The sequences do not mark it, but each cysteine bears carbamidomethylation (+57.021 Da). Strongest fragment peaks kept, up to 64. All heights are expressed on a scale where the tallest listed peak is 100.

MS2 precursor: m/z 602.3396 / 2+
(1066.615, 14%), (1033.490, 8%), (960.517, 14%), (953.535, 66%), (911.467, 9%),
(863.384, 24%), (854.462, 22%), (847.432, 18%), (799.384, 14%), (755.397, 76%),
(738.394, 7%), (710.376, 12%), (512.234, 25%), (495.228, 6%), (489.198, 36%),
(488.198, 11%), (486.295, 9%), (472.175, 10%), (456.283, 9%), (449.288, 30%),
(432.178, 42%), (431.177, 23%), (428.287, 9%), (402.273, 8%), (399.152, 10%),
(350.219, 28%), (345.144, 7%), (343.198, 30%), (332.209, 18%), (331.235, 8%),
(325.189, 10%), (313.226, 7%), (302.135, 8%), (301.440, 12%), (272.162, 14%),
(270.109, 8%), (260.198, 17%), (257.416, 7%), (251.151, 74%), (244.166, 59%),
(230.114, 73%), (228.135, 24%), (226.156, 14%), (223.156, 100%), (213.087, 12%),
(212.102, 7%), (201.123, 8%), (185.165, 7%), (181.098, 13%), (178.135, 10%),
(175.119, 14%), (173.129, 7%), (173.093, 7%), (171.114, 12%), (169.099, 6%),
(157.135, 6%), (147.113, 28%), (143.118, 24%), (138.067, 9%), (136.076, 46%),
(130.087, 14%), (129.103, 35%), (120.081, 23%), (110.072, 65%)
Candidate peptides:
#1 HIVVPGDELPK (0.99)
PTMs: none
Precursor error: -1.1 ppm
Explained intensity: 52%
Bonds covered: 8 of 10
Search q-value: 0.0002
Protein match: Proteasome subunit beta (psmb12, Q9PUS6)
Precursor neutral mass: 1202.665 Da
Peak annotations:
147.113  y1 +K
244.166  y2 +P
486.295  y4 +EL
755.397  y7 +PGD
854.462  y8 +V
953.535  y9 +V
1066.615  y10 +I
251.151  b2 +HI
350.219  b3 +V
449.288  b4 +V
847.432  b8
960.517  b9 +L
129.103  y1-H2O
130.087  y1-NH3
226.156  y2-H2O
332.209  b3-H2O
223.156  a2
270.109  internal PGD
399.152  internal PGDE
512.234  internal PGDEL
110.072  imm H

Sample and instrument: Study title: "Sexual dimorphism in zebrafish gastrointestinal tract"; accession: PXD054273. The origin of the sample is Danio rerio. Sample details: material: gastrointestinal tract. Digested with trypsin. Instrument: Q Exactive HF (fragmentation by HCD).